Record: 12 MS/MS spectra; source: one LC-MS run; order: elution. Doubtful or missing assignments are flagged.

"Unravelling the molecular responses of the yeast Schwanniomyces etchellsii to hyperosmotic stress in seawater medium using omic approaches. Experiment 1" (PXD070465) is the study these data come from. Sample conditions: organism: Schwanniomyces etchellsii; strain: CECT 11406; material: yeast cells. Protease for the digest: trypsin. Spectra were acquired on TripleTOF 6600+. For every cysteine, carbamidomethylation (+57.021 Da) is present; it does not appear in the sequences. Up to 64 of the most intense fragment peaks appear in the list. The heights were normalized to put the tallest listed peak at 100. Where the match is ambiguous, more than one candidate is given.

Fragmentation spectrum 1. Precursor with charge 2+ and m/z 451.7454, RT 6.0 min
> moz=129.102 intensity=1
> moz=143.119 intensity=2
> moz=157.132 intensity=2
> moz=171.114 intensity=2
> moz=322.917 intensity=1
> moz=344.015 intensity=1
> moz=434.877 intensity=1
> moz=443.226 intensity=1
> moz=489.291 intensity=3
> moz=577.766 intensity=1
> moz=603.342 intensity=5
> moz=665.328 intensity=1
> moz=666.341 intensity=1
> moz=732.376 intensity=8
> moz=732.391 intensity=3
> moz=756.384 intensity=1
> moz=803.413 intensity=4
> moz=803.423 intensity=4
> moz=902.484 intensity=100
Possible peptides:
1. VAENWRK	0.90
2. VAEVLEDK	0.05
Another sequence also explains some of the peaks.
Residues the ladder does not order: W5-R6
Assignments for the leading candidate: y3+ = 489.291 | y4+ = 603.342 | y5+ = 732.376 | y6+ = 803.413 | b2+ = 171.114 | b6+ = 756.384 | y1-H2O+ = 129.102 | a2+ = 143.119 | prec-NH3++ = 443.226 | prec+ = 902.484

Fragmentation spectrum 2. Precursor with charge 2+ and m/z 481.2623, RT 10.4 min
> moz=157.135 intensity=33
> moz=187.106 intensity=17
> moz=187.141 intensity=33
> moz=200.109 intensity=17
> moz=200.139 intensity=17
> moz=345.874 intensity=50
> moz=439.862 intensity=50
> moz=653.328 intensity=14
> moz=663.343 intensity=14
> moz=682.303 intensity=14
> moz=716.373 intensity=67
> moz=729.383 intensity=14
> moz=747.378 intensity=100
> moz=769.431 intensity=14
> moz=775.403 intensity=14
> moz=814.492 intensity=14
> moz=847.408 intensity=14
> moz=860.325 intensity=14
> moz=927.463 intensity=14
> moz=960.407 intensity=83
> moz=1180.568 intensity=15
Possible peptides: no reliable match

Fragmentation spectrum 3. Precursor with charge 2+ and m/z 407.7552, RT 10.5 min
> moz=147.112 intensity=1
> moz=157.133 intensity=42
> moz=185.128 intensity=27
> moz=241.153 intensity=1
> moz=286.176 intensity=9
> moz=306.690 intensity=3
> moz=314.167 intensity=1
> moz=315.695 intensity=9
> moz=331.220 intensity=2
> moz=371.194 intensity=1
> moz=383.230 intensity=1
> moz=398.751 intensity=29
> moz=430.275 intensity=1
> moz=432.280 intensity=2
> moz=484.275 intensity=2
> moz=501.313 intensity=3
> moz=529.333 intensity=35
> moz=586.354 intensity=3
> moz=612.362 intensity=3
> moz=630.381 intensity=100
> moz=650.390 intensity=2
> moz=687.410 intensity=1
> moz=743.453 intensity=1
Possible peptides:
1. AITPTAIK	0.95
Residues the ladder does not order: A1-I2, A6-I7
Assignments: y1+ = 147.112 | y4+ = 432.280 | y5+ = 529.333 | y6+ = 630.381 | y6++ = 315.695 | b2+ = 185.128 | b3+ = 286.176 | b4+ = 383.230 | b5+ = 484.275 | y6-H2O++ = 306.690 | b7-H2O+ = 650.390 | a2+ = 157.133 | prec-H2O++ = 398.751 | int TPTA = 371.194

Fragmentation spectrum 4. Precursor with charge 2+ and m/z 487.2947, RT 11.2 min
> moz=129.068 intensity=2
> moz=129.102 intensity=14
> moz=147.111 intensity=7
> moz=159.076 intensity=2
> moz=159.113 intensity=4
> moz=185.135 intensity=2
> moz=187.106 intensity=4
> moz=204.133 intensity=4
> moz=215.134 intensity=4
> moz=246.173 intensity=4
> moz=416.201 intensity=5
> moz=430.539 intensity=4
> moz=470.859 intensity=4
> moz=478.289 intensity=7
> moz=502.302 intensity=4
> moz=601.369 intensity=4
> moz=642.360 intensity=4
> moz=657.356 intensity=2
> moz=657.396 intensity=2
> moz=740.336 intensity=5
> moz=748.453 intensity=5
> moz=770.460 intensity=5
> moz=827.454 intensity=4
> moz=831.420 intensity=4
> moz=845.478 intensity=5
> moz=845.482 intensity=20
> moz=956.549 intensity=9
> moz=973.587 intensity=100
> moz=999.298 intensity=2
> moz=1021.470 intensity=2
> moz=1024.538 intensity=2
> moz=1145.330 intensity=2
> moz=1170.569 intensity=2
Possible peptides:
1. KPFVNALGK	0.90
Residues the ladder does not order: P2-F3, N5-L7
Assignments: y1+ = 147.111 | y2+ = 204.133 | y5+ = 502.302 | y6+ = 601.369 | y8+ = 845.482 | b7+ = 770.460 | y1-H2O+ = 129.102 | y2-NH3+ = 187.106 | prec-H2O++ = 478.289 | prec+ = 973.587 | int PFVNAL = 642.360

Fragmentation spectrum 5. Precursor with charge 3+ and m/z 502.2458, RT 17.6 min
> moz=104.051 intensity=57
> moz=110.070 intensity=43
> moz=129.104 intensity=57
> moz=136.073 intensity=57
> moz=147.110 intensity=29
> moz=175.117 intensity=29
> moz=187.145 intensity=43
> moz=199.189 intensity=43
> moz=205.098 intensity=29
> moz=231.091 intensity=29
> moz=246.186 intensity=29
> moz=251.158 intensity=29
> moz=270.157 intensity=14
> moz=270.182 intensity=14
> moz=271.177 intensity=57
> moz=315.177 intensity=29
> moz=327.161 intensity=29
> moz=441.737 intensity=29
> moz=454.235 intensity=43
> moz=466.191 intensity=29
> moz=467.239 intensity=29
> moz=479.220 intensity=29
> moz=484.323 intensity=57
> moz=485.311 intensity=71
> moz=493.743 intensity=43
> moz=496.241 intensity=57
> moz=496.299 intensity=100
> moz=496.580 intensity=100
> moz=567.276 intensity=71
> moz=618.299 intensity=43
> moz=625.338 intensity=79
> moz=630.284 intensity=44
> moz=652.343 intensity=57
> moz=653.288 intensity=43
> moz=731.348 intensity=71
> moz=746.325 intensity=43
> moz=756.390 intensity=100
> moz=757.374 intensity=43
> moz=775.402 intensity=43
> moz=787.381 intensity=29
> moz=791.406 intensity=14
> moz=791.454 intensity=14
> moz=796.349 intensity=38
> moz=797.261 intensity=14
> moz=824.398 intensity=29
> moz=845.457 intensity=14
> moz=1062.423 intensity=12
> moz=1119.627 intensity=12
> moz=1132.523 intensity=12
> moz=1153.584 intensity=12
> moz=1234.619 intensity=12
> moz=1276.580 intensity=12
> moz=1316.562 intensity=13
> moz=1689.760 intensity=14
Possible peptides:
1. QAATEFTMEAIHR	0.75
2. another sequence or form	0.25
Assignments: y1+ = 175.117 | y4+ = 496.299 | y5+ = 625.338 | y6+ = 756.390 | y9++ = 567.276 | y8-H2O++ = 493.743 | b6-H2O+ = 630.284 | b7-H2O+ = 731.348 | prec-H2O+++ = 496.241 | M immonium = 104.051 | H immonium = 110.070

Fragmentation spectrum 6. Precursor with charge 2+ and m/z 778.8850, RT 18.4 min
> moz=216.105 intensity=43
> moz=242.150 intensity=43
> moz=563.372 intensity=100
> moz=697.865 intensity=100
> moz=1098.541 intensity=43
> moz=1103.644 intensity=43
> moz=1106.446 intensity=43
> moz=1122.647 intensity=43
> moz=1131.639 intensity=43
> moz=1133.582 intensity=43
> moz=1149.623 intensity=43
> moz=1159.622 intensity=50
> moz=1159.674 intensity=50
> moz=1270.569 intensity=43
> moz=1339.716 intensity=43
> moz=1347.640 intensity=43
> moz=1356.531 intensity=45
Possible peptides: not identified

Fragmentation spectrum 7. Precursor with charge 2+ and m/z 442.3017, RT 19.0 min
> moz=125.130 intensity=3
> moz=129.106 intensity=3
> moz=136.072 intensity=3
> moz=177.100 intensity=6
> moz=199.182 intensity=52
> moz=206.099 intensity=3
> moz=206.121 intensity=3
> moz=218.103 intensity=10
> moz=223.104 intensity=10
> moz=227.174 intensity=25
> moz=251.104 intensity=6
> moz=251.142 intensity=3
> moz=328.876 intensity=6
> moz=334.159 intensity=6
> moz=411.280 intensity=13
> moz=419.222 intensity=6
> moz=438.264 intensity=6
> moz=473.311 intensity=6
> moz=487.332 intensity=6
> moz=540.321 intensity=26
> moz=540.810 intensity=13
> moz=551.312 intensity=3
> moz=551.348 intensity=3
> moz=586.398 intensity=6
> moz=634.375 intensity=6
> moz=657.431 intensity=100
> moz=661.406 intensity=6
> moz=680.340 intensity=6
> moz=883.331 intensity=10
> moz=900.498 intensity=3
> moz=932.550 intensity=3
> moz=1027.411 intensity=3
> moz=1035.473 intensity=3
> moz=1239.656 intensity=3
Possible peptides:
1. LIALVVQK	0.40
2. another sequence or form	0.60
Assignments: y4+ = 473.311 | y5+ = 586.398 | y6+ = 657.431 | b2+ = 227.174 | a2+ = 199.182

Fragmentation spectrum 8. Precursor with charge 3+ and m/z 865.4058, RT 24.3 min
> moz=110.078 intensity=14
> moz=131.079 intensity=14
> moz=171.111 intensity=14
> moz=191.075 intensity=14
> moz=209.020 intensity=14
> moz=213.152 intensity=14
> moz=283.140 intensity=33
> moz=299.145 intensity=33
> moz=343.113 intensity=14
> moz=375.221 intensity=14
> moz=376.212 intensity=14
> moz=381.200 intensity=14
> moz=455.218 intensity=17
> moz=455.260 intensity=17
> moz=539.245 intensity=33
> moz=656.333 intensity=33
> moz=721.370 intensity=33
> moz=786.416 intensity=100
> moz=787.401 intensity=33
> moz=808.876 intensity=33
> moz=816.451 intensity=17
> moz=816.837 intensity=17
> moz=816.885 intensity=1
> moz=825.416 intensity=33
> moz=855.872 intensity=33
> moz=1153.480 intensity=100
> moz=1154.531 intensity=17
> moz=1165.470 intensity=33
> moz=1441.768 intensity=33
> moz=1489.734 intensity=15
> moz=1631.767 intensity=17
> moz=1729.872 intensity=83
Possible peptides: none found

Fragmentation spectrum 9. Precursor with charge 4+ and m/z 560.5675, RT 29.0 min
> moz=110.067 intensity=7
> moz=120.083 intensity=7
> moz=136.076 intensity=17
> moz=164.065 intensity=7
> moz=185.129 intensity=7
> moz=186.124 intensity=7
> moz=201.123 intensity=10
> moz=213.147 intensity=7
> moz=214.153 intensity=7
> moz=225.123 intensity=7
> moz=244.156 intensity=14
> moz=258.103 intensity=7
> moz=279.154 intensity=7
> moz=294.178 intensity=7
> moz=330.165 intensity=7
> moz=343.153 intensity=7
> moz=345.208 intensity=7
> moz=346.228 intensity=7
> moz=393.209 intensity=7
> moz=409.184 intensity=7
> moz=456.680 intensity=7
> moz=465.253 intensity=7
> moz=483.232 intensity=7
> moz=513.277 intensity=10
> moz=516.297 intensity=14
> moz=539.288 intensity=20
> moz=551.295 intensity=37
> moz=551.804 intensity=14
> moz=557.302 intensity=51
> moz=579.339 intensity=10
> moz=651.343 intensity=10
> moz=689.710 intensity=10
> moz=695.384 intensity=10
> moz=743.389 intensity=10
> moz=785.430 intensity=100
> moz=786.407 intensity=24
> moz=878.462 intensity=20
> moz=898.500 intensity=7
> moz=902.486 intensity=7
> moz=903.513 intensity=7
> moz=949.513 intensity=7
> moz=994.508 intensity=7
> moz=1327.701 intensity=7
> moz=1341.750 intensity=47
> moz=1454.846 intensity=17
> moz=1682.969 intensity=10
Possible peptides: no confident match

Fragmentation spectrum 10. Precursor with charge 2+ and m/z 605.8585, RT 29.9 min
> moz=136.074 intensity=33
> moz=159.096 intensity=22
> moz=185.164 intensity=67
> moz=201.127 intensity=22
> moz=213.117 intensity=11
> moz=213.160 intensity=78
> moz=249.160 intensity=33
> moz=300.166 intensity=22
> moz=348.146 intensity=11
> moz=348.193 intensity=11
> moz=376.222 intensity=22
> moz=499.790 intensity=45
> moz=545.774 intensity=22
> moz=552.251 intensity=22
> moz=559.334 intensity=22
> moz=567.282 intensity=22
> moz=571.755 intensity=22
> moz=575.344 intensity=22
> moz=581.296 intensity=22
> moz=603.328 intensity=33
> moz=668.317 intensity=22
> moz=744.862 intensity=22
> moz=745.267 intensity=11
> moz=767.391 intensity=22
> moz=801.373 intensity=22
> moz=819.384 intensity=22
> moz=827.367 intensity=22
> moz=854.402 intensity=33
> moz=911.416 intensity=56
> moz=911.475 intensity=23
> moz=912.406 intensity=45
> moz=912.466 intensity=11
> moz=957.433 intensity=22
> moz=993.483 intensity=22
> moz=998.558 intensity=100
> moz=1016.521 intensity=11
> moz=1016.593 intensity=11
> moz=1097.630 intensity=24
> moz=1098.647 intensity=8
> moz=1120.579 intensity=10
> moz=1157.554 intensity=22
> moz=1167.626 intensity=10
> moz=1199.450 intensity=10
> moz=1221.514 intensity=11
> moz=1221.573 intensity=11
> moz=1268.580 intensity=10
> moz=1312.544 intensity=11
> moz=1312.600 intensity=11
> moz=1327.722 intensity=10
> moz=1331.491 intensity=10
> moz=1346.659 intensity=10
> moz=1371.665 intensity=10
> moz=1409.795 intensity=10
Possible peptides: unidentified

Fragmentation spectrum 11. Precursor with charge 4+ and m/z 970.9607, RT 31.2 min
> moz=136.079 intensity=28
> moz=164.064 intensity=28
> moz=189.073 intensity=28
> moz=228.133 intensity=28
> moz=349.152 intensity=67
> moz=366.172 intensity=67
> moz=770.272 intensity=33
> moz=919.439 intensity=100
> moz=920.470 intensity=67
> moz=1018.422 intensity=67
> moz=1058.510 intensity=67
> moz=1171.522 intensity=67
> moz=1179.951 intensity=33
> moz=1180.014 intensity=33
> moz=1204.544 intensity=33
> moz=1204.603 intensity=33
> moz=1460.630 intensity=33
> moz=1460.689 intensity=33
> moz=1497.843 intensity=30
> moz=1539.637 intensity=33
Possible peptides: no peptide assigned

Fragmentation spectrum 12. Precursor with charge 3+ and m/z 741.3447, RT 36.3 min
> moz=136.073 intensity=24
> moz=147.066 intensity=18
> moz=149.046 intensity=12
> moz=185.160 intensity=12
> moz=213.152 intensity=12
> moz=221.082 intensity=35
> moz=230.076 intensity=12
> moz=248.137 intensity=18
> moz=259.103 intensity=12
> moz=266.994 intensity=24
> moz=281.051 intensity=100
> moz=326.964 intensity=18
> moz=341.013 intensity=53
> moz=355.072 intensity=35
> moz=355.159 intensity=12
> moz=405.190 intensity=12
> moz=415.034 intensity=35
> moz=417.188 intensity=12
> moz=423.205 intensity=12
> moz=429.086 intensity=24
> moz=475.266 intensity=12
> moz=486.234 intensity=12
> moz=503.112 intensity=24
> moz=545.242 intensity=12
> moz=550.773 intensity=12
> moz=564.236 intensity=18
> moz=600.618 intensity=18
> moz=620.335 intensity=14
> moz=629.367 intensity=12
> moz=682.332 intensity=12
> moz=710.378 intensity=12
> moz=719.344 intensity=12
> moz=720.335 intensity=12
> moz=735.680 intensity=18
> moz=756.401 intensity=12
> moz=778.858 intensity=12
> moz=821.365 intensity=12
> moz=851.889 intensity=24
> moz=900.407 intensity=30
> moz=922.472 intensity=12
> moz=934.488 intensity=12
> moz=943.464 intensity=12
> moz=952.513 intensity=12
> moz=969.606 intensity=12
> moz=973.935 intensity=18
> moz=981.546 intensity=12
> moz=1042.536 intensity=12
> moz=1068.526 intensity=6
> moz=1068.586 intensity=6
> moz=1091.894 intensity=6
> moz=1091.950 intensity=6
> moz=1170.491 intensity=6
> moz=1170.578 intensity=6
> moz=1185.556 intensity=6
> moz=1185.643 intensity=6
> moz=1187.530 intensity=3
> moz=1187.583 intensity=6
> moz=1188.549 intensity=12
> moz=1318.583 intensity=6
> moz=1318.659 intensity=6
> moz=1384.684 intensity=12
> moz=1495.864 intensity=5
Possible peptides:
1. QFFPFGDPVEYCHYLFR	0.60
2. another sequence or form	0.40
Assignments: y8+ = 1187.530 | y13++ = 851.889 | y14++ = 900.407 | y15++ = 973.935 | b3+ = 423.205 | y8-NH3+ = 1170.491 | b2-NH3+ = 259.103 | b3-H2O+ = 405.190 | b7-H2O+ = 821.365 | a2+ = 248.137 | prec-NH3+++ = 735.680